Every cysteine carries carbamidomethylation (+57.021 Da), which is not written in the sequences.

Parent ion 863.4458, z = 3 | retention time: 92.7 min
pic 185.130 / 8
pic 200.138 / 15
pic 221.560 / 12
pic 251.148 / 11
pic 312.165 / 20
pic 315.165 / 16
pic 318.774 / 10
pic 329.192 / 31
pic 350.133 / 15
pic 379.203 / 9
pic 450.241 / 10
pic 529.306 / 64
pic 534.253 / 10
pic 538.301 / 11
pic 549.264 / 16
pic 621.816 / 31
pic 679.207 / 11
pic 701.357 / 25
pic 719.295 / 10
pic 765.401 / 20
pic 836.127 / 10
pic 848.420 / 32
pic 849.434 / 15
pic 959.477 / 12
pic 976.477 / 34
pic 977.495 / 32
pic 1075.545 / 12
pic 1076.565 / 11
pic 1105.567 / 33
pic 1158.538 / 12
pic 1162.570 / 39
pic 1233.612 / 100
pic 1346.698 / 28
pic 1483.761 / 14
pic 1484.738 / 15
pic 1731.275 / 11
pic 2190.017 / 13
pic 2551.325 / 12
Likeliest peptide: KADYALMALQHIASVQFGDVTPGR
Probability correct: 0.99
Modified residues: none | Chemical formula: C115H182N32O34S | Theoretical neutral mass: 2587.3217 Da | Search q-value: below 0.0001 | From protein: Putative Transcription factor IscR (NITMOv2_4318, A0A0K2GIK0) | Organism: Nitrospira moscoviensis
Fragment matches: y3 at 329.192 | y5 at 529.306 | y7 at 701.357 | y8 at 848.420 | y9 at 976.477 | y10 at 1075.545 | y11 at 1162.570 | y12 at 1233.612 | y13 at 1346.698 | y14 at 1483.761 | b2 at 200.138 | b3 at 315.165 | b5 at 549.264 | b9 at 977.495 | b10 at 1105.567 | b11²⁺ at 621.816 | y3-NH3 at 312.165 | internal HI at 251.148 | internal ADY at 350.133 | internal ALQH at 450.241

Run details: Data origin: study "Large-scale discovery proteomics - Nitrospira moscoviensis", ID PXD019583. In terms of species, the sample is from Nitrospira moscoviensis. Sample details: run type: fraction series; strain: M-1; genome: NZ_CP011801.1; material: cells; medium: NOB mineral salts medium with nitrite; setting: membrane bioreactor, steady state; extract: soluble protein fraction, high pH reversed-phase fractionated; fraction: high pH fraction 8. The protease used was trypsin. Acquisition instrument: Q Exactive.